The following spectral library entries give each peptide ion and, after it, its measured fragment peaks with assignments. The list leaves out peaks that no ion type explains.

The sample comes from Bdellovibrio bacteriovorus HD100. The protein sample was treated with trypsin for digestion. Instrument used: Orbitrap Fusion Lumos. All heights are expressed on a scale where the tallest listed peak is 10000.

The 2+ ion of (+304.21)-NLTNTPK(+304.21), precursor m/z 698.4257
548.372 10000 "y2" | 419.257 3943 "b1" | 747.434 3238 "b4" | 848.482 3173 "b5" | 532.344 2636 "b2" | 864.516 2573 "y5" | 451.322 2466 "y1" | 689.916 2466 "precursor-NH3++" | 305.215 2072 "intact tag" | 649.421 1729 "y3" |
633.389 1710 "b3" | 745.464 1371 "y4-H2O" | 763.461 1303 "y4" | 504.347 1027 "a2" | 977.600 865 "y6"
Confidence: near certain

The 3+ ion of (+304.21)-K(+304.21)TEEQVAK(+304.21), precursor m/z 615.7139
612.858 10000 "b5++" | 522.356 8337 "y2" | 548.827 6575 "b4++" | 451.321 5607 "y1" | 621.428 4659 "y3" | 662.394 4555 "b6++" | 369.263 4160 "b1++" | 1108.617 3845 "y7" | 484.308 3826 "b3++" | 697.912 3157 "b7++" |
749.483 2866 "y4" | 305.215 2679 "intact tag" | 1323.786 2294 "b6" | 419.787 1523 "b2++"
Confidence: near certain

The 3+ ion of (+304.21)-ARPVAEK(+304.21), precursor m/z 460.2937
515.325 10000 "b2-NH3" | 651.399 6835 "y3" | 451.320 4747 "y1" | 847.518 4569 "y5" | 580.362 4170 "y2" | 464.780 3551 "b6++" | 305.214 3058 "intact tag" | 266.680 2806 "b2++" | 306.693 2377 "b3-NH3++" | 376.251 2143 "b1" |
711.446 1978 "b4-NH3" | 532.351 1090 "b2" | 928.549 1077 "b6" | 562.351 982 "y2-H2O" | 911.522 947 "b6-NH3" | 348.257 814 "a1"
Confidence: near certain